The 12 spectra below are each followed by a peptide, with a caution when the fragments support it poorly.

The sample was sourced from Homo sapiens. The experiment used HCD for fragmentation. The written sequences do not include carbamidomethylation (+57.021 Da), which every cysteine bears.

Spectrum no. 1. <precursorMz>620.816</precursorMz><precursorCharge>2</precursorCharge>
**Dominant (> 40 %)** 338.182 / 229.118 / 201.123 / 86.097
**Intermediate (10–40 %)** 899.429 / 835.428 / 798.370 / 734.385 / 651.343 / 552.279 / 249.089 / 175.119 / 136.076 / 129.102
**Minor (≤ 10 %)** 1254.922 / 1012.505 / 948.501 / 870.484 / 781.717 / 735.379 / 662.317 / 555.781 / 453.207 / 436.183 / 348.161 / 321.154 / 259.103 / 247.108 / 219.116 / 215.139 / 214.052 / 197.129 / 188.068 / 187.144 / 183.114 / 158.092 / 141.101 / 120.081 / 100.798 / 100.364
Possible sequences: {"DLLTM(+15.99)VVDYR": "high, 99%"}
Mods: oxidation on M5; Chemical formula: C54H89N13O18S; Residues whose order the peaks leave open: D1-L2
Peak assignments:
m/z 86.10: imm. L/I
m/z 136.08: imm. Y
m/z 158.09: y(1)-NH3+
m/z 175.12: y(1)+
m/z 187.14: LT-CO internal
m/z 197.13: LT-H2O internal
m/z 201.12: a(2)+
m/z 215.14: LT internal
m/z 219.12: M(+15.99)V-CO internal
m/z 229.12: b(2)+
m/z 247.11: M(+15.99)V internal
m/z 249.09: TM(+15.99) internal
m/z 321.15: y(2)-NH3+
m/z 338.18: y(2)+
m/z 348.16: TM(+15.99)V internal
m/z 436.18: y(3)-NH3+
m/z 453.21: y(3)+
m/z 552.28: y(4)+
m/z 651.34: y(5)+
m/z 734.39: y(6)-CH4SO+
m/z 798.37: y(6)+
m/z 835.43: y(7)-CH4SO+
m/z 899.43: y(7)+
m/z 1012.51: y(8)+

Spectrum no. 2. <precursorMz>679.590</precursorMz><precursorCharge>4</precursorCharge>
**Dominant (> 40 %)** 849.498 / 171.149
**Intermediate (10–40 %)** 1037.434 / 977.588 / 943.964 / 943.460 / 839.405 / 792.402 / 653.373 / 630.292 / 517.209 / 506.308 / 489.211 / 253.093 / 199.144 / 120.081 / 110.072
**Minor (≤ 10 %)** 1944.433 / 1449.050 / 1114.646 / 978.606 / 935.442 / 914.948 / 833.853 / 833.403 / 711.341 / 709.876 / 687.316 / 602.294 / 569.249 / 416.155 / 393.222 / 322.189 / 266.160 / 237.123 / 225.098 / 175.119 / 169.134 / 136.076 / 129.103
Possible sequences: {"(+42.01)-VTYDHIGPNVCMGDHKPVFLAFR": "fairly high, 90%"}
Mods: acetylation on the N-terminus; Chemical formula: C123H183N33O33S2; Residues whose order the peaks leave open: V1-D14, P17-V18
Peak assignments:
m/z 110.07: imm. H
m/z 120.08: imm. F
m/z 136.08: imm. Y
m/z 175.12: y(1)+
m/z 225.10: DH-CO internal
m/z 253.09: DH internal
m/z 266.16: HK internal
m/z 322.19: y(2)+
m/z 393.22: y(3)+
m/z 416.16: YDH internal
m/z 506.31: y(4)+
m/z 653.37: y(5)+
m/z 849.50: y(7)+
m/z 977.59: y(8)+
m/z 1114.65: y(9)+

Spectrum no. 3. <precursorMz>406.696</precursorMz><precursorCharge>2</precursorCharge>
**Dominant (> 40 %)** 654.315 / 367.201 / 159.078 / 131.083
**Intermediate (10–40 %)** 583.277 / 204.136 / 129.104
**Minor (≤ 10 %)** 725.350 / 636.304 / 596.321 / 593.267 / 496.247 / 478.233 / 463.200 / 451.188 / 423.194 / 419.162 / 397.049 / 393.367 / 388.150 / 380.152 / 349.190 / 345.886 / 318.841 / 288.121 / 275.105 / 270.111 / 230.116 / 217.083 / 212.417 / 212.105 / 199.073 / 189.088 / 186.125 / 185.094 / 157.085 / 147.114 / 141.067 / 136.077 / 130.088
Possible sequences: {"SAASEYGK": "high, 99%"}
Mods: none; Chemical formula: C34H53N9O14; Residues whose order the peaks leave open: none
Peak assignments:
m/z 129.10: y(1)-H2O+
m/z 130.09: y(1)-NH3+
m/z 131.08: a(2)+
m/z 136.08: imm. Y
m/z 141.07: b(2)-H2O+
m/z 147.11: y(1)+
m/z 159.08: b(2)+
m/z 186.13: y(2)-H2O+
m/z 189.09: SE-CO internal
m/z 199.07: SE-H2O internal
m/z 204.14: y(2)+
m/z 212.11: b(3)-H2O+
m/z 217.08: SE internal
m/z 230.12: b(3)+
m/z 270.11: ASE-H2O internal
m/z 288.12: ASE internal
m/z 349.19: y(3)-H2O+
m/z 367.20: y(3)+
m/z 380.15: SEY internal
m/z 451.19: ASEY internal
m/z 478.23: y(4)-H2O+
m/z 496.25: y(4)+
m/z 583.28: y(5)+
m/z 636.30: y(6)-H2O+
m/z 654.32: y(6)+
m/z 725.35: y(7)+

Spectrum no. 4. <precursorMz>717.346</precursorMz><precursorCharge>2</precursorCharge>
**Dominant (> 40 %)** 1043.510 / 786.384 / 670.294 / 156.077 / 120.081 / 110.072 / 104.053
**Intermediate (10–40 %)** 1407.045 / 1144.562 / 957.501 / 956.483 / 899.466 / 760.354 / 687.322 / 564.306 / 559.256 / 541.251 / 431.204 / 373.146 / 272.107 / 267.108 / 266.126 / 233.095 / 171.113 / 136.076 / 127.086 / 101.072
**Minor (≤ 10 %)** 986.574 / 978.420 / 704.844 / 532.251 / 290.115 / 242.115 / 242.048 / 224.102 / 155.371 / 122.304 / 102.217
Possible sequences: {"ASMTSGLVQQFQH": "high, 99%"}
Mods: none; Chemical formula: C61H96N18O20S; Residues whose order the peaks leave open: A1-M3, F11-Q12
Peak assignments:
m/z 101.07: imm. Q
m/z 104.05: imm. M
m/z 110.07: imm. H
m/z 120.08: imm. F
m/z 156.08: y(1)+
m/z 171.11: GL internal
m/z 233.10: MT internal
m/z 267.11: y(2)-NH3+
m/z 272.11: b(3)-H2O+
m/z 290.12: b(3)+
m/z 373.15: b(4)-H2O+
m/z 431.20: y(3)+
m/z 532.25: QQFQ internal
m/z 541.25: y(4)-H2O+
m/z 559.26: y(4)+
m/z 670.29: y(5)-NH3+
m/z 687.32: y(5)+
m/z 786.38: y(6)+
m/z 899.47: y(7)+
m/z 956.48: y(8)+
m/z 1043.51: y(9)+
m/z 1144.56: y(10)+

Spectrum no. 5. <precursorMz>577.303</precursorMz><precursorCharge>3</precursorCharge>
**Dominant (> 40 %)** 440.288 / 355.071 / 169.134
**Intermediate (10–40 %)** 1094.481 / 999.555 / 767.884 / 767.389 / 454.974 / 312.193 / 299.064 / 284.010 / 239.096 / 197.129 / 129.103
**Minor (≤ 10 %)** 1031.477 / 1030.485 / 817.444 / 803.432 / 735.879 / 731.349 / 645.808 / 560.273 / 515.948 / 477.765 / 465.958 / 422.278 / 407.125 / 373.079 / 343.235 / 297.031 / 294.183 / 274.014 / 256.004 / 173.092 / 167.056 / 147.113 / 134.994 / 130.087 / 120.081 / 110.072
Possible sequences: {"PVSGM(+15.99)DKPVFTDPPVK": "fairly high, 90%"}
Mods: oxidation on M5; Chemical formula: C78H124N18O24S; Residues whose order the peaks leave open: P1-V2, S3-K7, P8-V9, F10-D12, P14-V15
Peak assignments:
m/z 120.08: imm. F
m/z 129.10: y(1)-H2O+
m/z 130.09: y(1)-NH3+
m/z 147.11: y(1)+
m/z 169.13: a(2)+
m/z 197.13: b(2)+
m/z 294.18: PPV internal
m/z 343.24: y(3)+
m/z 407.13: SGM(+15.99)D internal
m/z 422.28: y(4)-H2O+
m/z 440.29: y(4)+
m/z 560.27: PVFTD internal
m/z 645.81: b(12)++
m/z 731.35: b(7)+
m/z 767.39: y(14)++
m/z 767.88: y(14)++ 13C
m/z 803.43: y(7)+
m/z 999.56: y(9)+

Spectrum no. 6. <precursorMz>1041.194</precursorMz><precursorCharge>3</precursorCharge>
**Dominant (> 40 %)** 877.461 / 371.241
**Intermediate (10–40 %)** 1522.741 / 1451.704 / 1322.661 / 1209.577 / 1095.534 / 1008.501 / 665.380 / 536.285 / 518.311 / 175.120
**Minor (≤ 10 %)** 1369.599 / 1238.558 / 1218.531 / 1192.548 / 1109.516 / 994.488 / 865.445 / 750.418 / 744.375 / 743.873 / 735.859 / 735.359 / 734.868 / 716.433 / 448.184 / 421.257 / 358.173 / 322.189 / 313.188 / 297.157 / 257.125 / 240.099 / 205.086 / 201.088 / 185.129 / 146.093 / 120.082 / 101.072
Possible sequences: {"MN(+0.98)IKENKAMLAQLLAELNSMPDFFPVR": "very low, 35%", "MNIKEN(+0.98)KAMLAQLLAELNSMPDFFPVR": "very low, 20%", "MNIKENKAMLAQ(+0.98)LLAELNSMPDFFPVR": "very low, 15%", "MNIKENKAMLAQLLAELNSMPDFFPVR at M+1": "very low, 15%"}
Peak assignments for the leading candidate:
m/z 101.07: imm. Q
m/z 120.08: imm. F
m/z 175.12: y(1)+
m/z 185.13: LA internal
m/z 201.09: AE internal
m/z 313.19: LAQ internal
m/z 371.24: y(3)+
m/z 518.31: y(4)+
m/z 665.38: y(5)+
m/z 877.46: y(7)+
m/z 1008.50: y(8)+
m/z 1095.53: y(9)+
m/z 1192.55: y(10)-NH3+
m/z 1209.58: y(10)+
m/z 1322.66: y(11)+
m/z 1451.70: y(12)+
m/z 1522.74: y(13)+

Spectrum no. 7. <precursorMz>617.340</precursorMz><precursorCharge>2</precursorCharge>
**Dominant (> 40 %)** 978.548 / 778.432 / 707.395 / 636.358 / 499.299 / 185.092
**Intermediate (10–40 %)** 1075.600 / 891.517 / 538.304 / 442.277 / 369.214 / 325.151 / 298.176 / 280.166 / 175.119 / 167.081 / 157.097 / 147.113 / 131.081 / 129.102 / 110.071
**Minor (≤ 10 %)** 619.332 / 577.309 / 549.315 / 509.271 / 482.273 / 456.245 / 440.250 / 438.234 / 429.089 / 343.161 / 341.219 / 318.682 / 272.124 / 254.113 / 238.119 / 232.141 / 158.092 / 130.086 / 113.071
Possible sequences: {"ASPSLAAHGPLGR": "high, 99%"}
Mods: none; Chemical formula: C53H88N18O16; Residues whose order the peaks leave open: A1-S2, P10-L11
Peak assignments:
m/z 110.07: imm. H
m/z 131.08: a(2)+
m/z 157.10: SP-CO internal
m/z 158.09: y(1)-NH3+
m/z 167.08: SP-H2O internal
m/z 175.12: y(1)+
m/z 185.09: SP internal
m/z 232.14: y(2)+
m/z 238.12: b(3)-H2O+
m/z 254.11: SPS-H2O internal
m/z 272.12: SPS internal
m/z 280.17: PSL-H2O internal
m/z 298.18: PSL internal
m/z 318.68: y(6)++
m/z 325.15: b(4)-H2O+
m/z 343.16: b(4)+
m/z 369.21: PSLA internal
m/z 438.23: b(5)-H2O+
m/z 440.25: PSLAA internal
m/z 442.28: y(4)+
m/z 456.25: b(5)+
m/z 482.27: y(5)-NH3+
m/z 499.30: y(5)+
m/z 509.27: b(6)-H2O+
m/z 538.30: y(11)++
m/z 577.31: PSLAAH internal
m/z 619.33: y(6)-NH3+
m/z 636.36: y(6)+
m/z 707.40: y(7)+
m/z 778.43: y(8)+
m/z 891.52: y(9)+
m/z 978.55: y(10)+
m/z 1075.60: y(11)+

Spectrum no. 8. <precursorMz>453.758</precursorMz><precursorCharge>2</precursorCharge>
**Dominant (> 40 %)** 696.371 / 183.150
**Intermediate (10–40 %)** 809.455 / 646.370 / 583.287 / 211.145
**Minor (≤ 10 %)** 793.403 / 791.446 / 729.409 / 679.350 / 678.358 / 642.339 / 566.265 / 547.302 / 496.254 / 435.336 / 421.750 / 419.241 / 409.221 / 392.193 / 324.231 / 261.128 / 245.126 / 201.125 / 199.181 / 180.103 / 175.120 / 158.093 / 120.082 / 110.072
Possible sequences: {"PILSSFSR": "high, 99%"}
Mods: none; Chemical formula: C41H67N11O12; Residues whose order the peaks leave open: F6-S7
Peak assignments:
m/z 120.08: imm. F
m/z 158.09: y(1)-NH3+
m/z 175.12: y(1)+
m/z 183.15: a(2)+
m/z 201.13: LS internal
m/z 211.15: b(2)+
m/z 245.13: y(2)-NH3+
m/z 324.23: b(3)+
m/z 392.19: y(3)-NH3+
m/z 409.22: y(3)+
m/z 496.25: y(4)+
m/z 566.27: y(5)-NH3+
m/z 583.29: y(5)+
m/z 678.36: y(6)-H2O+
m/z 679.35: y(6)-NH3+
m/z 696.37: y(6)+
m/z 791.45: y(7)-H2O+
m/z 809.46: y(7)+
Probably co-isolated: IM(+15.99)VQFPR, 2+, precursor 453.75. Ions: b(2)+ 261.13, y(3)+ 419.24, y(4)+ 547.30, y(5)+ 646.37, y(6)+ 793.40

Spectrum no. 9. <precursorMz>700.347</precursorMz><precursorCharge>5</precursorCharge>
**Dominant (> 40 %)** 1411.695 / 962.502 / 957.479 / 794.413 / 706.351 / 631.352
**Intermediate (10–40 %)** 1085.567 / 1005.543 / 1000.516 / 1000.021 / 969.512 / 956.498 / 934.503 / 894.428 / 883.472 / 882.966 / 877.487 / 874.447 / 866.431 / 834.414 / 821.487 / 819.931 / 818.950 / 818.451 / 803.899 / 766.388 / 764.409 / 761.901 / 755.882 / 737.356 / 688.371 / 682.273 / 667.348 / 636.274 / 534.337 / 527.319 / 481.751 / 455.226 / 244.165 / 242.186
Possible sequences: {"ASQNSFRIEYDTFGELKVPNDKYYGAQTVR at M+1": "medium, 80%", "ASQN(+0.98)SFRIEYDTFGELKVPNDKYYGAQTVR": "very low, 5%"}
Peak assignments for the leading candidate:
m/z 242.19: LK internal
m/z 455.23: KYY internal
m/z 631.35: y(6)+
m/z 706.35: y(12)++
m/z 755.88: y(13)++
m/z 794.41: y(7)+
m/z 819.93: y(14)++
m/z 957.48: y(8)+
m/z 969.51: y(17)++
m/z 1085.57: y(9)+
m/z 1411.70: y(12)+

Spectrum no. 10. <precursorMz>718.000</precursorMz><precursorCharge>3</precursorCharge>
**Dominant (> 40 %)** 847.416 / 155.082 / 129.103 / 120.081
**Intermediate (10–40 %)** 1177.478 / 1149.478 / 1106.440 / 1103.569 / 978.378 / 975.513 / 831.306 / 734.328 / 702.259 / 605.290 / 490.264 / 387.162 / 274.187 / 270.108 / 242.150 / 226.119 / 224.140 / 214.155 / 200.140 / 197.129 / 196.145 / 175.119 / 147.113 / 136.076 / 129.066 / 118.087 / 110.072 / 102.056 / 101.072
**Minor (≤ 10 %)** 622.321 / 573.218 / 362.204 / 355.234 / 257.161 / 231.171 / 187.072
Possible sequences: {"RDDGEEEFAGAKLEDSEVR": "high, 99%"}
Mods: none; Chemical formula: C88H138N26O37; Residues whose order the peaks leave open: R1-D3, G4-E7, S16-E17
Peak assignments:
m/z 101.07: AG-CO internal
m/z 102.06: imm. E
m/z 120.08: imm. F
m/z 129.07: AG internal
m/z 175.12: y(1)+
m/z 187.07: GE internal
m/z 200.14: AK internal
m/z 257.16: y(2)-NH3+
m/z 274.19: y(2)+
m/z 387.16: b(3)+
m/z 490.26: y(4)+
m/z 605.29: y(5)+
m/z 734.33: y(6)+
m/z 831.31: b(7)+
m/z 847.42: y(7)+
m/z 975.51: y(8)+
m/z 978.38: b(8)+
m/z 1103.57: y(10)+
m/z 1106.44: b(10)+
m/z 1149.48: a(11)+
m/z 1177.48: b(11)+

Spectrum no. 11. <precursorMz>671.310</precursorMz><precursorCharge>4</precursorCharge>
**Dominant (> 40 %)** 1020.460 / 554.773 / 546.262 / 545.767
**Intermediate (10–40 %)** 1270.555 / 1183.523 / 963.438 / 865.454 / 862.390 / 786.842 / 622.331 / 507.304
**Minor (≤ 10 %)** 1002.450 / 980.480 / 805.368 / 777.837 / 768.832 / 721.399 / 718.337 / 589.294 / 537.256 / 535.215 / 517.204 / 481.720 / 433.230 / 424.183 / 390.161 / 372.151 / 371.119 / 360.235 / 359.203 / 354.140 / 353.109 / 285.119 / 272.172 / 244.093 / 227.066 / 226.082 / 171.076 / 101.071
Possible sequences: {"ERPGGNEITRGGSTSYGTGSETESPR": "fairly high, 90%"}
Mods: none; Chemical formula: C107H172N36O45; Residues whose order the peaks leave open: E1-R10, G11-T14, T22-E23, P25-R26
Peak assignments:
m/z 272.17: y(2)+
m/z 359.20: y(3)+
m/z 589.29: y(5)+
m/z 718.34: y(6)+
m/z 777.84: y(16)-H2O++
m/z 786.84: y(16)++
m/z 805.37: y(7)+
m/z 862.39: y(8)+
m/z 963.44: y(9)+
m/z 1002.45: y(10)-H2O+
m/z 1020.46: y(10)+
m/z 1183.52: y(11)+
m/z 1270.56: y(12)+

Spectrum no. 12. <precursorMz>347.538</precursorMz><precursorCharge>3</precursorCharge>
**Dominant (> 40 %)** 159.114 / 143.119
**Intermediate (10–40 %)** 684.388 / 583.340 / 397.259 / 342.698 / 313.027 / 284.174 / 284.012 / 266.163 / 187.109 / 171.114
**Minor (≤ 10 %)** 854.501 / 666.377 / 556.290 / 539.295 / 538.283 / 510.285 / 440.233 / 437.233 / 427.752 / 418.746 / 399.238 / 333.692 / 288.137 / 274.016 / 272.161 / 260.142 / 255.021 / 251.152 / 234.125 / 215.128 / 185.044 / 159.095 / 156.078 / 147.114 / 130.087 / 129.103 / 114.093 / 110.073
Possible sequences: {"SVGLTWIHK": "high, 99%"}
Mods: none; Chemical formula: C49H77N13O12; Residues whose order the peaks leave open: S1-V2
Peak assignments:
m/z 110.07: imm. H
m/z 129.10: y(1)-H2O+
m/z 130.09: y(1)-NH3+
m/z 143.12: GL-CO internal
m/z 147.11: y(1)+
m/z 159.10: imm. W
m/z 159.11: a(2)+
m/z 171.11: GL internal
m/z 187.11: b(2)+
m/z 251.15: IH internal
m/z 260.14: TW-CO internal
m/z 266.16: y(2)-H2O+
m/z 272.16: GLT internal
m/z 284.17: y(2)+
m/z 288.14: TW internal
m/z 333.69: y(5)-H2O++
m/z 342.70: y(5)++
m/z 397.26: y(3)+
m/z 399.24: y(6)++
m/z 418.75: y(7)-H2O++
m/z 427.75: y(7)++
m/z 437.23: WIH internal
m/z 538.28: TWIH internal
m/z 583.34: y(4)+
m/z 666.38: y(5)-H2O+
m/z 684.39: y(5)+
m/z 854.50: y(7)+